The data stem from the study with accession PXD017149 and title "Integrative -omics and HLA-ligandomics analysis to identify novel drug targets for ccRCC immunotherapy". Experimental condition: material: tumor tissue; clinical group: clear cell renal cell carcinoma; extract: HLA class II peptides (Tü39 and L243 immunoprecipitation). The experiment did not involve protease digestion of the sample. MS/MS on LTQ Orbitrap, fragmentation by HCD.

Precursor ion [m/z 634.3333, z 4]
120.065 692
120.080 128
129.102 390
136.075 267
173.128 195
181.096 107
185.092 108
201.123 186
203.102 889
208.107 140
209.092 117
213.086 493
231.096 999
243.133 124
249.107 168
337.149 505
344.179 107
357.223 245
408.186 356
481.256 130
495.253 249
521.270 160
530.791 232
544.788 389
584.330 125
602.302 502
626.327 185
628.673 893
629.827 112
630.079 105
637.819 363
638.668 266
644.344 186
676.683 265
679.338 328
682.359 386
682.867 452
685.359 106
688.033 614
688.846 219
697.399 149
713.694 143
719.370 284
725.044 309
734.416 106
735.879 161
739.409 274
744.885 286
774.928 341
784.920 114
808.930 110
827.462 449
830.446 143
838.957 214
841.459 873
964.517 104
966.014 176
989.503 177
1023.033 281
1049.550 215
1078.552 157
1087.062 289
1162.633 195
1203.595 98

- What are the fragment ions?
  120.07 → y1
136.08 → imm Y
173.13 → a2
201.12 → b2
231.10 → y2-H2O
243.13 → internal IE
249.11 → y2
344.18 → y3-H2O
357.22 → b3
495.25 → b8 2+
544.79 → b9 2+
602.30 → b10 2+
629.83 → parent-H2O 4+
630.08 → parent-NH3 4+
637.82 → b11 2+
644.34 → b17 3+
679.34 → b12-H2O 2+
682.36 → b18 3+
697.40 → b6
725.04 → b19 3+
735.88 → b13-H2O 2+
744.89 → b13 2+
808.93 → b14 2+
966.01 → b17 2+
989.50 → b8
1023.03 → b18 2+
1078.55 → b19-NH3 2+
1087.06 → b19 2+
1203.60 → b10

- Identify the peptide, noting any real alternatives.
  {"SLRPKDYEVDATLKSLNNQIET": "firm"}

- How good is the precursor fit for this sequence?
  theoretical_mz=634.3329; error=+0.7 ppm.

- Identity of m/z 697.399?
  You are looking at b6 at m/z 697.399, which corresponds to the first 6 residues (SLRPKD), charge 1+.

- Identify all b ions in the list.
  b2, b3, b6, b8, b9, b10, b11, b13, b14, b17, b18 and b19.

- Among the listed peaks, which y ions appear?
  y1 and y2.